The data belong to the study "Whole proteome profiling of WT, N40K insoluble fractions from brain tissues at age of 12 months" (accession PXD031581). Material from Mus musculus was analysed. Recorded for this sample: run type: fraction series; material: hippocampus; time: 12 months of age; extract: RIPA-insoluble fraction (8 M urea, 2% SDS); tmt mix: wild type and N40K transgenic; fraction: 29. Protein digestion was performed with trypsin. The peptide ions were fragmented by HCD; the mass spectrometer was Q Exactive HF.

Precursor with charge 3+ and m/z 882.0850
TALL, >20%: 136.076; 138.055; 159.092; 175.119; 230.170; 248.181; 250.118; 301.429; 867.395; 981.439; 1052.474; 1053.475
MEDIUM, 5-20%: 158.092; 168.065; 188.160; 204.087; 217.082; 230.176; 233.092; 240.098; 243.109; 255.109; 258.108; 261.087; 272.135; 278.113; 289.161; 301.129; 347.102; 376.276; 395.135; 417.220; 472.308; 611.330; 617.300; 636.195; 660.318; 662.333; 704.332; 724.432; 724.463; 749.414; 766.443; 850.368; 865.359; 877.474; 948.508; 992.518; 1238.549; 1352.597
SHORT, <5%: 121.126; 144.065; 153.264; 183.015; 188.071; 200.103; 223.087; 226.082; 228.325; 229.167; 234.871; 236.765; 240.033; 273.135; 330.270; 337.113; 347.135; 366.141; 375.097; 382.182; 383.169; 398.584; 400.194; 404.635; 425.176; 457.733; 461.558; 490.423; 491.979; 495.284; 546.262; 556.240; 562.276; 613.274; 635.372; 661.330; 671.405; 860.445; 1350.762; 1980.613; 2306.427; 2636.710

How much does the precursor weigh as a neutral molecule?
2643.233 Da; that is (m/z − 1.00728) times 3.

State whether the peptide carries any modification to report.
Yes, it bears a TMT 6/10/11-plex tag on K4.

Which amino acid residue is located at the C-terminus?
R (arginine).

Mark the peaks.
m/z 175.119: y1
m/z 289.161: y2
m/z 417.220: y3
m/z 546.262: y4
m/z 617.300: y5
m/z 704.332: y6
m/z 867.395: y7
m/z 981.439: y8
m/z 1052.474: y9
m/z 1238.549: y10
m/z 1352.597: y11
m/z 278.113: b2
m/z 749.414: b4
m/z 877.474: b5
m/z 948.508: b6
m/z 158.092: y1-NH3
m/z 272.135: y2-NH3
m/z 400.194: y3-NH3
m/z 850.368: y7-NH3
m/z 261.087: b2-NH3
m/z 860.445: b5-NH3
m/z 250.118: a2
m/z 635.372: int. YNK(tmt)
m/z 671.405: int. NK(tmt)QA
m/z 136.076: imm(Y)
m/z 159.092: imm(W)
m/z 230.170: intact tag
m/z 1053.475: y9 iso1

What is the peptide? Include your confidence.
NYNK(tmt)QASEQNWANYSAEQNR
Match confidence: 98%
Not ruled out: none found

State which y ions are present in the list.
y1, y2, y3, y4, y5, y6, y7, y8, y9, y10 and y11.

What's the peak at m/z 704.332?
The m/z 704.332 peak is y6, meaning the last 6 residues (SAEQNR), charge 1+.

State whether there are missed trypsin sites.
Uncut after K4; total 1.